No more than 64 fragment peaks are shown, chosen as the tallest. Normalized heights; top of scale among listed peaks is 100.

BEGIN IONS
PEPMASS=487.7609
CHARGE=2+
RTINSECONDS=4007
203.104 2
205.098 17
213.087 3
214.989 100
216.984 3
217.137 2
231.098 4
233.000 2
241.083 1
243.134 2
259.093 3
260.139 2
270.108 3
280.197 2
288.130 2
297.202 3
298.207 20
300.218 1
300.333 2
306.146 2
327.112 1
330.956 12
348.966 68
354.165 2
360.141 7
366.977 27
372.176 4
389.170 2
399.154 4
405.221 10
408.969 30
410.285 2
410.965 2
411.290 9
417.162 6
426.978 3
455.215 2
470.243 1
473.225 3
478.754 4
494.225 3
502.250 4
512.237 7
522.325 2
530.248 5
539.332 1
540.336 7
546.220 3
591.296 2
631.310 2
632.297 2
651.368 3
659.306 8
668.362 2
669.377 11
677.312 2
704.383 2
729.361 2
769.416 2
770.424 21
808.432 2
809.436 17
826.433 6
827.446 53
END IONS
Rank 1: FGTEELFK[Label:2H(4)]
Conf.: very strong
PTMs: a SILAC label on K8 | Cleavages seen: 6 of 7 | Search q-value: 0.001 | Order not fixed by the main ion series: F7-K8
Matched peaks: b(2) at 205.098; y(2)-H2O at 280.197; y(2) at 298.207; b(3) at 306.146; int. EEL-H2O at 354.165; int. TEE at 360.141; int. EEL at 372.176; y(7)-H2O++ at 405.221; y(3) at 411.290; int. GTEE at 417.162; int. TEEL at 473.225; precursor-H2O++ at 478.754; y(4)-H2O at 522.325; y(4) at 540.336; b(5)-H2O at 546.220; y(5)-H2O at 651.368; b(6)-H2O at 659.306; y(5) at 669.377; b(6) at 677.312; y(6) at 770.424; y(7)-H2O at 809.436; y(7) at 827.446

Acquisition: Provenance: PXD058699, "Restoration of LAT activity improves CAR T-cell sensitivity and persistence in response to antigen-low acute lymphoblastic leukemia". Sample organism: Homo sapiens. Sample conditions: strain: Jurkat (CD22BBz CAR clone) co-incubated with NALM6; material: cells; time: 15 min co-incubation; extract: phosphopeptides (TiO2 and Fe-NTA enrichment); fraction: high pH fraction 6. The enzyme used for digestion was trypsin. Spectra from Q Exactive HF-X, fragmentation method HCD.